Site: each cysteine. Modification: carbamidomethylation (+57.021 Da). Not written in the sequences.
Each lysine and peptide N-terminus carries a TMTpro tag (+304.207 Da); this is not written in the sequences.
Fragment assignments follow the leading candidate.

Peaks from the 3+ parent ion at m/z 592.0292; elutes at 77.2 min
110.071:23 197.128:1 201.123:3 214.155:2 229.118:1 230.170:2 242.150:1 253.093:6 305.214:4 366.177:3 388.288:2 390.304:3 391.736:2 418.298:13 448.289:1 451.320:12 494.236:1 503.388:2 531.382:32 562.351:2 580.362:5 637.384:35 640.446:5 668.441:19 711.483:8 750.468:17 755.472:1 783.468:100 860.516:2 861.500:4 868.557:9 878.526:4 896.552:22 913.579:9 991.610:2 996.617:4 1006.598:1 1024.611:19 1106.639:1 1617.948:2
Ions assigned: 110.071: imm(H), 201.123: int. DL-CO, 214.155: int. LQ-CO, 229.118: int. DL, 242.150: int. LQ, 253.093: int. HD, 305.214: cleaved tag, 366.177: int. LHD, 390.304: a1+, 418.298: b1+, 451.320: y1+, 494.236: int. HDLQ, 503.388: a2+, 531.382: b2+, 562.351: y2-H2O+, 580.362: y2+, 637.384: y3+, 640.446: a3+, 668.441: b3+, 750.468: y4+, 755.472: a4+, 783.468: b4+, 860.516: y5-H2O+, 861.500: y5-NH3+, 868.557: a5+, 878.526: y5+, 896.552: b5+, 991.610: y6+, 996.617: a6+, 1006.598: b6-H2O+, 1024.611: b6+, 1106.639: y7+
First choice: LLHDLQIGEK
Confidence: very high
Runners-up: none
Chemical formula: C68[13C]14H138N16[15N]4O22 | Calculated monoisotopic mass: 1773.0646 Da | Mass error: +0.7 ppm | Share of listed intensity explained: 93% | Stretches of unproven order: none

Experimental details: The analysed material came from Rattus norvegicus. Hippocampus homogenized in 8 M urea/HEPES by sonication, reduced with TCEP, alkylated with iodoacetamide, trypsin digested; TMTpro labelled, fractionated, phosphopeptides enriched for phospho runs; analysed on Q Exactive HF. Sample conditions: material: hippocampus; time: young adult (8 weeks old at start); tmt mix: ethanol gavage and water gavage rats; fraction: 9. Proteins were digested with trypsin. Instrument used: Q Exactive HF.